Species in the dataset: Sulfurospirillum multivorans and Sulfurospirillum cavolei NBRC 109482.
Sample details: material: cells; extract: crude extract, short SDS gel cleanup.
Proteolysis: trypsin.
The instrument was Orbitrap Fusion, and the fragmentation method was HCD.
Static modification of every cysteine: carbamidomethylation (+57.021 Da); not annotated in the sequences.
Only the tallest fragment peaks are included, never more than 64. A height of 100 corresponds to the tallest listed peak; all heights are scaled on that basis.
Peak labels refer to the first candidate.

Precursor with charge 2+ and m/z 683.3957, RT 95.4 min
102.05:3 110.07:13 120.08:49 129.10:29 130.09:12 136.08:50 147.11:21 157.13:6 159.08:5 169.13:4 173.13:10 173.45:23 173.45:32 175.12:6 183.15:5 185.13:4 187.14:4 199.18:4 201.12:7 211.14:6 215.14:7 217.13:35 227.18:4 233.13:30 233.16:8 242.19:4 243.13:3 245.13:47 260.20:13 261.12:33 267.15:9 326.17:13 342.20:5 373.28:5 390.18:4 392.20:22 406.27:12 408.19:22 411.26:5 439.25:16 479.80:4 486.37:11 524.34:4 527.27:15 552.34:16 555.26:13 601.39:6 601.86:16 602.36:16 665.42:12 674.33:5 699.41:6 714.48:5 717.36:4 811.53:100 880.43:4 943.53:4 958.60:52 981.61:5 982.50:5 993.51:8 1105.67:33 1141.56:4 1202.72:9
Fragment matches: 147.11 y1 +K, 260.20 y2 +L, 373.28 y3 +L, 486.37 y4 +L, 601.39 y5 +D, 714.48 y6 +I, 811.53 y7 +P, 406.27 y7++, 958.60 y8 +F, 479.80 y8++, 1105.67 y9 +F, 1202.72 y10 +P, 601.86 y10++, 261.12 b2 +YP, 408.19 b3 +F, 555.26 b4 +F, 880.43 b7 +PID, 993.51 b8 +L, 129.10 y1-H2O, 130.09 y1-NH3, 242.19 y2-H2O, 390.18 b3-H2O, 233.13 a2, 527.27 a4, 183.15 PI-CO internal, 199.18 LL-CO internal, 211.14 PI internal, 217.13 PF-CO internal, 227.18 LL internal, 245.13 PF internal, 326.17 PID internal, 342.20 IDL internal, 392.20 PFF internal, 439.25 PIDL internal, 552.34 PIDLL internal, 665.42 PIDLLL internal, 717.36 PFFPID internal, 120.08 immonium F, 136.08 immonium Y, 602.36 y10++ iso1
Top hit: YPFFPIDLLLK
Match confidence: secure
Mods: none; Chemical formula: C71H104N12O15; Calculated monoisotopic mass: 1364.7744 Da; Precursor error: +1.8 ppm; Bond coverage: 10 of 10; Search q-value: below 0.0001; From protein: Abhydrolase (SMUL_3169, A0AA86E0V3); Residues: 175-185; Organism: Sulfurospirillum multivorans; Observed mass: 1364.777 Da; Residues the ladder does not order: none